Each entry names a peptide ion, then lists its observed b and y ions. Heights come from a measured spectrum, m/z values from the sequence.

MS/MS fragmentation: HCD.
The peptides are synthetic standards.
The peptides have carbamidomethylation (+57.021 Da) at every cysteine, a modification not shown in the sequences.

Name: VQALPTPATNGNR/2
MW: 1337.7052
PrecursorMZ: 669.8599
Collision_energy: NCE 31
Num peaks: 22
175.12 11 y1
228.13 42 b2
289.16 3 y2
299.17 86 b3
346.18 2 y3
365.19 4 y7++
412.26 5 b4
415.71 1 y8++
460.23 2 y4
464.24 5 y9++
509.31 1 b5
520.78 1 y10++
561.27 1 y5
610.36 1 b6
632.31 1 y6
729.36 12 y7
778.45 1 b8
830.41 4 y8
927.46 100 y9
1040.55 9 y10
1111.59 21 y11
1239.64 1 y12

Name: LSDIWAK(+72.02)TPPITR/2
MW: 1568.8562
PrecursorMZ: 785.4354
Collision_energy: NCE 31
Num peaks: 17
175.12 100 y1
316.15 75 b3
429.23 10 b4
486.30 11 y4
494.26 1 b8++
571.32 6 y9++
583.36 86 y5
615.31 7 b5
684.40 60 y6
686.35 10 b6
884.52 37 y7
886.47 1 b7
955.56 71 y8
1141.64 58 y9
1254.72 2 y10
1369.75 3 y11
1456.78 2 y12

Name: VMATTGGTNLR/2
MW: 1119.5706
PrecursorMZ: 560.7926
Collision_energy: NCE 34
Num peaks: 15
175.12 7 y1
231.12 41 b2
288.20 2 y2
302.15 8 b3
359.70 2 y7++
402.25 2 y3
403.20 2 b4
410.22 1 y8++
503.29 2 y4
560.32 19 y5
617.34 47 y6
718.38 49 y7
819.43 48 y8
890.47 100 y9
1021.51 12 y10

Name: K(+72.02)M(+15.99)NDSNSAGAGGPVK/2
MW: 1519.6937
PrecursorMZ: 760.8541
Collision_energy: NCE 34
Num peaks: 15
147.11 10 y1
343.23 14 y3
348.16 40 b2
400.26 20 y4
457.28 34 y5
528.31 15 y6
577.23 7 b4
585.34 38 y7
656.37 28 y8
743.40 33 y9
857.45 25 y10
944.48 54 y11
1059.51 32 y12
1173.55 100 y13
1320.58 13 y14

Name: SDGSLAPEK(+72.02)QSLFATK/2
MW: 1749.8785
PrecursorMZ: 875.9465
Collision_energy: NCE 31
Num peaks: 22
147.11 26 y1
203.07 8 b2
248.16 9 y2
260.09 15 b3
319.20 9 y3
347.12 14 b4
460.20 14 b5
466.27 14 y4
479.23 1 b9++
610.83 28 y10++
643.32 2 b12++
646.35 14 y11++
666.38 7 y6
757.34 1 b8
794.44 16 y7
994.56 4 y8
1123.60 11 y9
1220.65 100 y10
1291.69 17 y11
1404.77 4 y12
1491.81 1 y13
1503.73 2 b14

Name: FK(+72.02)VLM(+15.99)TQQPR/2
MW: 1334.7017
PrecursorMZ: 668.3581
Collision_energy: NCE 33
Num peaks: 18
175.12 5 y1
272.17 27 y2
348.19 100 b2
388.69 1 y6++
400.23 9 y3
445.23 1 y7++
447.26 35 b3
528.29 11 y4
560.34 3 b4
594.82 3 y9++
629.34 30 y5
707.38 1 b5
776.37 29 y6
808.43 2 b6
889.46 65 y7
936.49 1 b7
988.52 77 y8
1188.64 3 y9

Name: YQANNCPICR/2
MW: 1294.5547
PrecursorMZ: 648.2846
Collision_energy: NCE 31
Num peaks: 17
175.12 71 y1
292.13 75 b2
335.15 20 y2
353.16 6 y5++
363.17 20 b3
410.18 5 y6++
448.23 10 y3
467.21 8 y7++
477.21 4 b4
545.29 49 y4
591.25 10 b5
705.32 32 y5
819.36 39 y6
933.40 39 y7
961.42 1 b8
1004.44 100 y8
1132.50 5 y9

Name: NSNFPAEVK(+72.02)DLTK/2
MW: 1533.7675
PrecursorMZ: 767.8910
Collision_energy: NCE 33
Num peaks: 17
147.11 6 y1
202.08 71 b2
248.16 7 y2
316.13 36 b3
361.24 4 y3
463.19 19 b4
476.27 13 y4
536.80 19 y9++
610.33 3 y10++
667.35 1 y11++
676.39 20 y5
775.46 16 y6
904.50 12 y7
975.54 18 y8
1072.59 100 y9
1219.66 11 y10
1333.70 4 y11

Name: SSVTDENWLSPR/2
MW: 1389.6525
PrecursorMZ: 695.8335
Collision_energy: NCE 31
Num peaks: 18
175.07 28 b2
175.12 83 y1
274.14 18 b3
359.20 100 y3
375.19 15 b4
451.23 3 y7++
472.29 28 y4
490.21 1 b5
559.27 11 y9++
619.26 7 b6
652.32 30 y11++
658.37 49 y5
772.41 23 y6
901.45 20 y7
1016.48 19 y8
1032.46 3 b9
1117.53 12 y9
1119.50 4 b10

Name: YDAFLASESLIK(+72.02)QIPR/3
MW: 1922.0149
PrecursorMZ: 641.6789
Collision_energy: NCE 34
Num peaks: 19
175.12 31 y1
272.17 69 y2
279.10 32 b2
350.13 20 b3
357.22 3 y5++
385.26 22 y3
413.76 7 y6++
497.20 6 b4
513.31 54 y4
610.29 6 b5
681.32 9 b6
713.43 100 y5
826.51 66 y6
897.40 6 b8
939.60 16 y7
1026.63 21 y8
1155.67 4 y9
1242.71 8 y10
1313.74 6 y11